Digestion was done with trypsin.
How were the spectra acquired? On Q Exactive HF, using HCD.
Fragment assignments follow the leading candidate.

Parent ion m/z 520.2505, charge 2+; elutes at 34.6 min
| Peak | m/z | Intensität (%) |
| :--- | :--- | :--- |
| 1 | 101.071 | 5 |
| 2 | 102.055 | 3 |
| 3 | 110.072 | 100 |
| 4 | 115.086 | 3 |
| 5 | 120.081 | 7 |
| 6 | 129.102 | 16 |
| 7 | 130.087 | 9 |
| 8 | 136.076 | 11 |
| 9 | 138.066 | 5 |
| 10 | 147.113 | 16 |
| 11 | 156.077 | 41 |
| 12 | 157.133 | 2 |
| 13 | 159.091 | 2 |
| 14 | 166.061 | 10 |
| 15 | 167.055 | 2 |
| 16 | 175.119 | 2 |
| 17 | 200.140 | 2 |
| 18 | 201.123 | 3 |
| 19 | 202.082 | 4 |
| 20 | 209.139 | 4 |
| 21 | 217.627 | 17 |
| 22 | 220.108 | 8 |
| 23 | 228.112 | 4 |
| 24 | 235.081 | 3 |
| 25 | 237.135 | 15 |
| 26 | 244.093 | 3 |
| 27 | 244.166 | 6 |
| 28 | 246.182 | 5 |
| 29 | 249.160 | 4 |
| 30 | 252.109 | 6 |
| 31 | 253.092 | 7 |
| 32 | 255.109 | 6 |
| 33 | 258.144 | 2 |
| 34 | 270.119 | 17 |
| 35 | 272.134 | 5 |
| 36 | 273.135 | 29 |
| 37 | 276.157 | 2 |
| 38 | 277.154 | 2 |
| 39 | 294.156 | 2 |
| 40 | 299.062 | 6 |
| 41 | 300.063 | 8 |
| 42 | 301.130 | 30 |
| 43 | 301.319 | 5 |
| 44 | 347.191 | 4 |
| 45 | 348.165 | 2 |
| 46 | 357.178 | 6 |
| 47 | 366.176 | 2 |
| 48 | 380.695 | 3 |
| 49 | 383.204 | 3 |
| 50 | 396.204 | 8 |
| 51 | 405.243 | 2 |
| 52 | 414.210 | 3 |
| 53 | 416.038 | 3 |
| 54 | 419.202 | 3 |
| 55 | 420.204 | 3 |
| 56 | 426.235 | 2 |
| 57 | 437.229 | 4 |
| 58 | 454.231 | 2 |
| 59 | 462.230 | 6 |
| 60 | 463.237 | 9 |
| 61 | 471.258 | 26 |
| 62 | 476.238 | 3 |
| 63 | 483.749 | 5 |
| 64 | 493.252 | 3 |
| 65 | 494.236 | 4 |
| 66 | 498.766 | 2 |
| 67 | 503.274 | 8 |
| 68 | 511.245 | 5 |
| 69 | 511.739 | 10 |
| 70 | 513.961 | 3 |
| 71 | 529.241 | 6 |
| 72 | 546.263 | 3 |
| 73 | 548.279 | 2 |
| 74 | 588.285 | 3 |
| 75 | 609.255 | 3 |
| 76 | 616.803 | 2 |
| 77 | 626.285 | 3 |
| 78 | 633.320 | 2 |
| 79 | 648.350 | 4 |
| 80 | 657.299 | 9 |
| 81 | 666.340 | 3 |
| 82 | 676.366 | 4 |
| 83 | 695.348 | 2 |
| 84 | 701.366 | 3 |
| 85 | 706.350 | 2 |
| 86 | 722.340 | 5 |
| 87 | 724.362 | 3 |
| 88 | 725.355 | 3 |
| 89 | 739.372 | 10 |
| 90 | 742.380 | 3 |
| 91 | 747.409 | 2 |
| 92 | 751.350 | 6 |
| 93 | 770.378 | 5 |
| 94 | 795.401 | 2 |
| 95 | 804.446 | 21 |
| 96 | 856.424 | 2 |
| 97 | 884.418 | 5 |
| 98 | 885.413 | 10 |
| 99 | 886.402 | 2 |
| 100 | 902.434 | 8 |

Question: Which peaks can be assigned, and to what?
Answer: [(101.07, "imm(Q)"), (110.07, "imm(H)"), (136.08, "imm(Y)"), (138.07, "y1-18"), (156.08, "y1"), (244.09, "int DQ"), (249.16, "int YL-28"), (252.11, "y2-18"), (253.09, "y2-17"), (270.12, "y2"), (273.14, "a2"), (277.15, "int YL"), (301.13, "b2"), (357.18, "int LDQ"), (366.18, "y3-17"), (383.20, "y3"), (396.20, "b3-18"), (414.21, "b3"), (493.25, "y4-18"), (494.24, "y4-17"), (511.25, "p-18^2"), (511.74, "p-17^2"), (529.24, "b4"), (609.26, "y5-17"), (626.29, "y5"), (657.30, "b5"), (722.34, "y6-17"), (739.37, "y6"), (770.38, "b6"), (856.42, "a7"), (884.42, "b7"), (885.41, "y7-17"), (902.43, "y7")]

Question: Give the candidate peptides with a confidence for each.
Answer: HYLDQLNH
Conf.: 0.99
Competing matches: none

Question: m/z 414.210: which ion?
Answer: The signal at m/z 414.210 is annotated b3: the first 3 residues (HYL), charge 1+.

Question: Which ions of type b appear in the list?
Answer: b2, b3, b4, b5, b6 and b7.

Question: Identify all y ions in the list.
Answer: y1, y2, y3, y5, y6 and y7.

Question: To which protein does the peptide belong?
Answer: Mitogen-activated protein kinase 1 (Mapk1, P63085), residues 230 to 237 (shared; other genes: 2).